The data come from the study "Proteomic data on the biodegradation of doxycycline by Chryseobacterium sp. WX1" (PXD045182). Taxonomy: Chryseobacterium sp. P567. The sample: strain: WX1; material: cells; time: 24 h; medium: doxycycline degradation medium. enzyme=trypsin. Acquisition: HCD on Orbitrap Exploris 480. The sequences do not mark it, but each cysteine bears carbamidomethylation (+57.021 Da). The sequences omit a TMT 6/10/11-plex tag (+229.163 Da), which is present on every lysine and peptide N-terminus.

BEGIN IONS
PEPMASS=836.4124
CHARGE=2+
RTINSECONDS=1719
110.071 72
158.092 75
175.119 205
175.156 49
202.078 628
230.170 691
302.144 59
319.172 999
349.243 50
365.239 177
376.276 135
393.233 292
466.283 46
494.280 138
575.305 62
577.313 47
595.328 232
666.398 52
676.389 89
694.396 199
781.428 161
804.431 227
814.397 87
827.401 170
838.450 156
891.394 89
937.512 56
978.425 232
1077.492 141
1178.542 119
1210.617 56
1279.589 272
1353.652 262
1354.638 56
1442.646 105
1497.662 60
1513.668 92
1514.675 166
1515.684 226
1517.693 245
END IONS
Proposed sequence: YTTVSGVDGFD[-18.0106]GSR (0.45); YTTVSGVD[-18.0106]GFDGSR (0.40); something unlisted (0.15)
Measured neutral mass: 1670.810 Da
Peaks accounted for (first sequence): 158.092 [y1-NH3]; 175.119 [y1]; 230.170 [whole tag]; 302.144 [y3-NH3]; 319.172 [y3]; 365.239 [a1]; 393.233 [b1]; 466.283 [a2]; 494.280 [b2]; 577.313 [b3-H2O]; 595.328 [b3]; 666.398 [a4]; 676.389 [b4-H2O]; 694.396 [b4]; 781.428 [b5]; 827.401 [parent-H2O++]; 838.450 [b6]; 891.394 [y9]; 937.512 [b7]; 978.425 [y10]; 1077.492 [y11]; 1178.542 [y12]; 1279.589 [y13]; 1353.652 [b11]